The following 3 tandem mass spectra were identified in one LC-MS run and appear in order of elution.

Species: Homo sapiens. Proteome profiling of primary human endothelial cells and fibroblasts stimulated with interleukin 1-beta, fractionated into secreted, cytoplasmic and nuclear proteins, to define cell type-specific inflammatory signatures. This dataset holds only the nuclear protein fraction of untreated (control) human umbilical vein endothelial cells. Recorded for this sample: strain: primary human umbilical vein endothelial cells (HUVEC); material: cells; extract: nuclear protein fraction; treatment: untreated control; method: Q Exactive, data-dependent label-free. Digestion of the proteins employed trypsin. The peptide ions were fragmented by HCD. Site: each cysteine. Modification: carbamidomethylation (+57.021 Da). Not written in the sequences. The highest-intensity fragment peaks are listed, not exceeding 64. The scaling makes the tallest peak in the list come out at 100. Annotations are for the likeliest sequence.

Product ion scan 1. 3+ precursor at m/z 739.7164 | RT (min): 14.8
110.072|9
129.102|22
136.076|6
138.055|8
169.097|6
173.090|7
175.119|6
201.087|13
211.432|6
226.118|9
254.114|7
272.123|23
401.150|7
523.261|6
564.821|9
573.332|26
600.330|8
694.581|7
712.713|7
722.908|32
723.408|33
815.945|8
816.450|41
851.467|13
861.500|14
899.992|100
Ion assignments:
- 175.119: y1
- 861.500: y8
- 573.332: y10^2
- 722.908: y13^2
- 815.945: y14^2
- 851.467: y15^2
- 899.992: y16^2
- 201.087: b2
- 272.123: b3
- 564.821: y10-NH3^2
- 254.114: b3-H2O
- 401.150: b4-H2O
- 173.090: a2
- 169.097: internal PA
- 110.072: immonium H
- 723.408: y13^2 M+1
Top candidate: EAAM(ox)PAWGLEQRPHVAGKPR
Reliability: fairly high

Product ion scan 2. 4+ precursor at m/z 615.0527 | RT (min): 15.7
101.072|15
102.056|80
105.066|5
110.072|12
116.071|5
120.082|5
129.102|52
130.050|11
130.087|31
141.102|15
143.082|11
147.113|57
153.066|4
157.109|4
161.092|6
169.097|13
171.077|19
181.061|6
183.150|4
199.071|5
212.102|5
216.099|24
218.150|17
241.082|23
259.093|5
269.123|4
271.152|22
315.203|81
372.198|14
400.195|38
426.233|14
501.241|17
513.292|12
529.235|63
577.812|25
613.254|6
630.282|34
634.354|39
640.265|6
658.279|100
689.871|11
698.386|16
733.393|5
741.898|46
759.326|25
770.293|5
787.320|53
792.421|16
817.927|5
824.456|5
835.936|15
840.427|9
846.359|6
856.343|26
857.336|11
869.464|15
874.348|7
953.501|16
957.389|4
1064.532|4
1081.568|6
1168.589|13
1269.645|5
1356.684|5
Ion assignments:
- 147.113: y1
- 218.150: y2
- 315.203: y3
- 869.464: y8
- 513.292: y9^2
- 577.812: y10^2
- 634.354: y11^2
- 698.386: y12^2
- 741.898: y13^2
- 792.421: y14^2
- 835.936: y15^2
- 271.152: b2
- 400.195: b3
- 529.235: b4
- 658.279: b5
- 787.320: b6
- 874.348: b7
- 129.102: y1-H2O
- 130.087: y1-NH3
- 426.233: y4-H2O
- 689.871: y12-NH3^2
- 733.393: y13-NH3^2
- 640.265: b5-H2O
- 770.293: b6-NH3
- 856.343: b7-H2O
- 857.336: b7-NH3
- 957.389: b8-H2O
- 372.198: a3
- 501.241: a4
- 630.282: a5
- 759.326: a6
- 846.359: a7
- 141.102: internal PA-CO
- 169.097: internal PA
- 216.099: internal SQ
- 241.082: internal EE-H2O
- 259.093: internal EE
- 101.072: immonium Q
- 102.056: immonium E
Top candidate: RNEEEESTSQIERPLSQEPAK
Reliability: high

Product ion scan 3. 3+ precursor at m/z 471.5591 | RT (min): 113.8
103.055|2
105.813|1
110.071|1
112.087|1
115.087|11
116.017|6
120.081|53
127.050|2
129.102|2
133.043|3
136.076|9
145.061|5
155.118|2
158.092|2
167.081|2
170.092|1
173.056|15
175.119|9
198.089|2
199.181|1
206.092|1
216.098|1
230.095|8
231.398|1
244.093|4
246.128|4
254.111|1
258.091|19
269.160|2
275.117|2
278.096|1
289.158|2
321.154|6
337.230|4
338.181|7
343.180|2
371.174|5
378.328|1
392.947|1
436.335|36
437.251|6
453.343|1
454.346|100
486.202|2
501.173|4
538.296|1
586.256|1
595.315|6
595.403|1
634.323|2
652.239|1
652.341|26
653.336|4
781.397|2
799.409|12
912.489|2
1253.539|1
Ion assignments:
- 175.119: y1
- 338.181: y2
- 437.251: y3
- 538.296: y4
- 595.315: y5
- 652.341: y6
- 799.409: y7
- 912.489: y8
- 173.056: b2
- 244.093: b3
- 501.173: b5
- 158.092: y1-NH3
- 321.154: y2-NH3
- 289.158: y5-H2O^2
- 634.323: y6-H2O
- 781.397: y7-H2O
- 145.061: a2
- 216.098: a3
- 230.095: internal PC-CO
- 258.091: internal PC
- 371.174: internal PCI
- 112.087: immonium R-NH3
- 120.081: immonium F
- 133.043: immonium C(cam)
- 136.076: immonium Y
Top candidate: DGAPCIFGGTVYR
Reliability: high